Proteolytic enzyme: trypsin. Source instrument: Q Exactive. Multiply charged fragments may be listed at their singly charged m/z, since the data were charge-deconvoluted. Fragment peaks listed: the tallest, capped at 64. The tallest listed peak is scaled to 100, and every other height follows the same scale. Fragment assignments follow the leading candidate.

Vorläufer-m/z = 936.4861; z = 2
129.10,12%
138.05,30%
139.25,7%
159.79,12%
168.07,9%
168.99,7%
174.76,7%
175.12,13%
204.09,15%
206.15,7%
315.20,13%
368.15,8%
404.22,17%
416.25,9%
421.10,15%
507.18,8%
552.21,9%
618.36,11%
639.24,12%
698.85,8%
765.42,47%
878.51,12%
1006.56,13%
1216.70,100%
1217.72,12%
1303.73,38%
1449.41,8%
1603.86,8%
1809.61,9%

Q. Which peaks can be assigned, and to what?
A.
mz,ion
175.12,y1
404.22,y3
552.21,b6-NH3
618.36,y5
639.24,b7-NH3
765.42,y6
878.51,y7
1006.56,y8
1216.70,y10
1303.73,y11

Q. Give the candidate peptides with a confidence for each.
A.
- AGPDNNSPIQIFTIQTR	firm, 99%

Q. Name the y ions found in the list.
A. y1, y3, y5, y6, y7, y8, y10 and y11.

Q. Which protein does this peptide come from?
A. Contactin-6 (CNTN6, Q9UQ52), residues 620 to 636.

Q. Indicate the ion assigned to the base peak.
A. m/z 1216.70 represents y10, namely the last 10 residues (PIQIFTIQTR), charge 1+.

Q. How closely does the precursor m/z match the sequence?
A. The mass error is +2.1 ppm, as the calculated m/z is 936.4841.